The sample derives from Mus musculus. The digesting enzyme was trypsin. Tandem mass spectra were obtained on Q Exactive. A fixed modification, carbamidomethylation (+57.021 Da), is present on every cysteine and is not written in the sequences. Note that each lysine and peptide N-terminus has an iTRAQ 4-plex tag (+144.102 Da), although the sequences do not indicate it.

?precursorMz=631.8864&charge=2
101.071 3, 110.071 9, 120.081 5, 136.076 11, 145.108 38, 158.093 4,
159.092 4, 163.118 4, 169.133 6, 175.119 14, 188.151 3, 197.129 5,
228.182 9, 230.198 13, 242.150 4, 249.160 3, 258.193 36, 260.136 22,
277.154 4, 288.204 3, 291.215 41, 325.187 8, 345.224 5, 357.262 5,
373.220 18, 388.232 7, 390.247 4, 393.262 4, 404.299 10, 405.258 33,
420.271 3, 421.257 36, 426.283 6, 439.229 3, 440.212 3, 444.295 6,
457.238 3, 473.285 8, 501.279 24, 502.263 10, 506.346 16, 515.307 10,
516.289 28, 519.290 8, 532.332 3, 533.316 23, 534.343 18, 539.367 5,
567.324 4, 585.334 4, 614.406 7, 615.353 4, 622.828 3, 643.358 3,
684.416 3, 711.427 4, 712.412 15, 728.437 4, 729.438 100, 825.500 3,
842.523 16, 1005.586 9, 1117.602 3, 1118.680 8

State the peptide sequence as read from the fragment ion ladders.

The precursor ion (m/z 631.8864, charge 2+) has a neutral mass of 1261.758 Da.

y-ion series, C-terminus onward, starting at 19.018 (water plus a proton):
y1 291.215: +272.197 = K(+144.10)
y2 405.258: +114.043 = N
y3 533.316: +128.058 = Q
y5 729.438: +196.122 = a gap that fits P + V (order open)
y6 842.523: +113.085 = L/I
y7 1005.586: +163.063 = Y
Beyond the last y ion, up to the whole peptide (MH+): 257.18 = L/I with the terminal +144.10

b-ion series, N-terminus onward, starting at 1.007 (a proton):
b1 258.193: +257.186 = L/I with the terminal +144.10
b2 421.257: +163.064 = Y
b3 534.343: +113.086 = L/I

Together the steps give LYL[196.122 Da]QNK, with each open stretch written as its mass. Mass does not tell L from I, so L stands for either.

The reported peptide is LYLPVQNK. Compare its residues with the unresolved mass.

196.122: PV, 196.121 by calculation
The whole peptide comes to 1261.764 Da, against 1261.758 measured.

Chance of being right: 0.99
Ions assigned: 729.44 (y5+) | 291.22 (y1+) | 145.11 (intact tag) | 421.26 (b2+) | 258.19 (b1+) | 405.26 (y2+) | 516.29 (y3-NH3+) | 533.32 (y3+) | 534.34 (b3+) | 506.35 (a3+) | 842.52 (y6+) | 712.41 (y5-NH3+) | 230.20 (a1+) | 136.08 (imm. Y) | 515.31 (y3-H2O+) | 1005.59 (y7+) | 325.19 (int(PVQ)) | 388.23 (y2-NH3+) | 169.13 (int(PV-CO)) | 197.13 (int(PV)) | 393.26 (a2+) | 277.15 (int(YL)) | 615.35 (y4-NH3+) | 249.16 (int(YL-CO)) | 439.23 (int(PVQN)) | 101.07 (imm. Q) | 825.50 (y6-NH3+)